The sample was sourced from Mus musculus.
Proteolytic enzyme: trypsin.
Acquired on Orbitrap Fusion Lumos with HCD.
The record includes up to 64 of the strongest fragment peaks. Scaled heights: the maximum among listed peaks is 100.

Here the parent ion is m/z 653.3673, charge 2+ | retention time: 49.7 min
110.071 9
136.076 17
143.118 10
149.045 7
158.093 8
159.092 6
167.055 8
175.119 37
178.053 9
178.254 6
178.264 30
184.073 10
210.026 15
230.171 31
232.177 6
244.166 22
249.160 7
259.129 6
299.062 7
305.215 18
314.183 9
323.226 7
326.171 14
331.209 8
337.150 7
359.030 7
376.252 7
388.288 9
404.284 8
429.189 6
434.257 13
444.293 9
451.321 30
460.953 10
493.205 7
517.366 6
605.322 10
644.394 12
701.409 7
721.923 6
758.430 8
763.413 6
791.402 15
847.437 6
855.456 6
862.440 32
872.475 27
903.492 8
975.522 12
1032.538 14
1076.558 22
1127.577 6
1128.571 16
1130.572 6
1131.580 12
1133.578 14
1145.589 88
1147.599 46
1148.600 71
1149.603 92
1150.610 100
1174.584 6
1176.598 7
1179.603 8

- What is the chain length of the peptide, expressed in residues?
  Its length is 9 residues.

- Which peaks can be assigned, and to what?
  175.119 (y1 +R), 331.209 (y3 +GV), 444.293 (y4 +I), 701.409 (y6 +WA), 758.430 (y7 +G), 872.475 (y8 +N), 434.257 (b1 +(tmtpro)-E), 605.322 (b3 +NG), 791.402 (b4 +W), 862.440 (b5 +A), 975.522 (b6 +I), 1032.538 (b7 +G), 158.093 (y1-NH3), 314.183 (y3-NH3), 855.456 (y8-NH3), 429.189 (NGWA internal), 159.092 (imm W), 305.215 (intact tag)

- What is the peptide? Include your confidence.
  {"(tmtpro)-ENGWAIGVR": "99%"}

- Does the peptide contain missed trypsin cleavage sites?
  Zero.